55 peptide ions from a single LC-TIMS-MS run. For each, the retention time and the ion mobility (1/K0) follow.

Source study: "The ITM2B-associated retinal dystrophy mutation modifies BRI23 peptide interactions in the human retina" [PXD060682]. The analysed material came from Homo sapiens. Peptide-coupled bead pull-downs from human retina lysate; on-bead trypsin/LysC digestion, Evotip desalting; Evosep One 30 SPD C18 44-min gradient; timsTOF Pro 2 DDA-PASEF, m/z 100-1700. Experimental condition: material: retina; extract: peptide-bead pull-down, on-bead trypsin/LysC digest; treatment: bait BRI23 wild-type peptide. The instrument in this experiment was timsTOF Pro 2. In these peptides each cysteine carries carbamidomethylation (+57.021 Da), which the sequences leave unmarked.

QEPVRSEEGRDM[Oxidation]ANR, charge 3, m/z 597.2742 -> 1/K0 0.833, RT 5.2 min
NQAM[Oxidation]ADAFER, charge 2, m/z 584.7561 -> 1/K0 0.881, RT 17.2 min
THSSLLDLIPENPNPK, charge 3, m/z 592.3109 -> 1/K0 0.879, RT 34.3 min
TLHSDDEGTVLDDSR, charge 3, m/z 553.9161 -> 1/K0 0.794, RT 12.8 min
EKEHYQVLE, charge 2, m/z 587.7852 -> 1/K0 0.897, RT 11.9 min
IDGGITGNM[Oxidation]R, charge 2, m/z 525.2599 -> 1/K0 0.835, RT 9.2 min
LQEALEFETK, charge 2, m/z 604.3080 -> 1/K0 0.910, RT 22.9 min
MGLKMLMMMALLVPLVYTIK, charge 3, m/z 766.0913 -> 1/K0 1.060, RT 42.5 min
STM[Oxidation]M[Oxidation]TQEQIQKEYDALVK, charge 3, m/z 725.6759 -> 1/K0 0.896, RT 34.3 min
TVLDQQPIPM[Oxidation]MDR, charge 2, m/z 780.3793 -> 1/K0 1.034, RT 30.1 min
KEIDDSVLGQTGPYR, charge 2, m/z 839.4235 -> 1/K0 1.053, RT 20.4 min
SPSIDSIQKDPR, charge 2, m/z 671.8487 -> 1/K0 0.990, RT 12.7 min
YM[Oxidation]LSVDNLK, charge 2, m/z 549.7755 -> 1/K0 0.895, RT 24.1 min
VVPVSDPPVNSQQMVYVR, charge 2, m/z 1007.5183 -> 1/K0 1.197, RT 28.4 min
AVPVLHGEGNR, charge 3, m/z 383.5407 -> 1/K0 0.757, RT 10.7 min
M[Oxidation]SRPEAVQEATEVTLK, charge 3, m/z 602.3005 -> 1/K0 0.907, RT 19.8 min
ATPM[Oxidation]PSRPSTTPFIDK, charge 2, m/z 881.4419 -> 1/K0 1.105, RT 17.9 min
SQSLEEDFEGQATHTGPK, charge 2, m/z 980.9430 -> 1/K0 1.204, RT 21.2 min
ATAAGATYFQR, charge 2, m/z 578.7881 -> 1/K0 0.893, RT 15.7 min
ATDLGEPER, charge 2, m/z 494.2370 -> 1/K0 0.809, RT 8.8 min
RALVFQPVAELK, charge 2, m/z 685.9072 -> 1/K0 1.010, RT 29.3 min
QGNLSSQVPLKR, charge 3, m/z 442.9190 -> 1/K0 0.773, RT 13.5 min
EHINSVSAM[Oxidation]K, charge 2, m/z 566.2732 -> 1/K0 0.869, RT 8.8 min
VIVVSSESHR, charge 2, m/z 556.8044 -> 1/K0 0.889, RT 9.0 min
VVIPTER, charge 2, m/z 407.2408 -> 1/K0 0.761, RT 14.5 min
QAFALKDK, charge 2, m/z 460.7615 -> 1/K0 0.813, RT 10.9 min
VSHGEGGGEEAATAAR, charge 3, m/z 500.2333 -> 1/K0 0.771, RT 5.7 min
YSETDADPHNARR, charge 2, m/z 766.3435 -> 1/K0 0.935, RT 6.1 min
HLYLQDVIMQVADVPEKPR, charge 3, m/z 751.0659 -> 1/K0 1.017, RT 40.6 min
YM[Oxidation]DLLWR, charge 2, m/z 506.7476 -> 1/K0 0.833, RT 30.1 min
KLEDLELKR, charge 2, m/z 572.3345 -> 1/K0 0.913, RT 13.9 min
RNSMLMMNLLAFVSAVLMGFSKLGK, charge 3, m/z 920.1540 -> 1/K0 1.193, RT 42.6 min
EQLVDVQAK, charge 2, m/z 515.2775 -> 1/K0 0.877, RT 14.1 min
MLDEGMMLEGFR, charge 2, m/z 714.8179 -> 1/K0 0.982, RT 36.6 min
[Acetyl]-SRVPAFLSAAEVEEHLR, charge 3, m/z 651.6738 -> 1/K0 0.978, RT 38.2 min
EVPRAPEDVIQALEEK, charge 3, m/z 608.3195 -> 1/K0 0.866, RT 35.7 min
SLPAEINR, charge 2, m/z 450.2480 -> 1/K0 0.791, RT 14.2 min
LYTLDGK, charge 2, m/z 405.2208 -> 1/K0 0.778, RT 15.0 min
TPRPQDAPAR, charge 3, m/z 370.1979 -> 1/K0 0.754, RT 5.9 min
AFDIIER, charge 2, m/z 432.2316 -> 1/K0 0.786, RT 23.5 min
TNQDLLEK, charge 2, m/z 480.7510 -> 1/K0 0.828, RT 11.4 min
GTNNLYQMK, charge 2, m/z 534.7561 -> 1/K0 0.867, RT 14.1 min
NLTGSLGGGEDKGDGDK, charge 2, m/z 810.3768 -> 1/K0 1.083, RT 10.6 min
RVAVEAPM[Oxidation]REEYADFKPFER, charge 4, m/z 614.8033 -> 1/K0 0.908, RT 27.9 min
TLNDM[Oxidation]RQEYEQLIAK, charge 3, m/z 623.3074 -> 1/K0 0.850, RT 24.9 min
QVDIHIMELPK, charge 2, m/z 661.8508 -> 1/K0 0.994, RT 25.3 min
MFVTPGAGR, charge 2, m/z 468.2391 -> 1/K0 0.784, RT 16.5 min
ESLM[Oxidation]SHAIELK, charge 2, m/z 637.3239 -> 1/K0 0.983, RT 24.5 min
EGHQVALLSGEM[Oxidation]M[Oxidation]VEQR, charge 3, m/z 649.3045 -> 1/K0 0.933, RT 29.9 min
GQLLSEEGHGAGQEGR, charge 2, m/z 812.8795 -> 1/K0 1.073, RT 10.3 min
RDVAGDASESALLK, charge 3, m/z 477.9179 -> 1/K0 0.824, RT 16.2 min
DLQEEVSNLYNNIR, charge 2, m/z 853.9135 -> 1/K0 1.073, RT 39.8 min
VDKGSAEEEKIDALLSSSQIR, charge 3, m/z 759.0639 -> 1/K0 1.015, RT 33.1 min
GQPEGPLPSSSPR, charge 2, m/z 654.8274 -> 1/K0 0.929, RT 13.0 min
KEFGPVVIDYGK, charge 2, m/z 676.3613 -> 1/K0 0.954, RT 25.6 min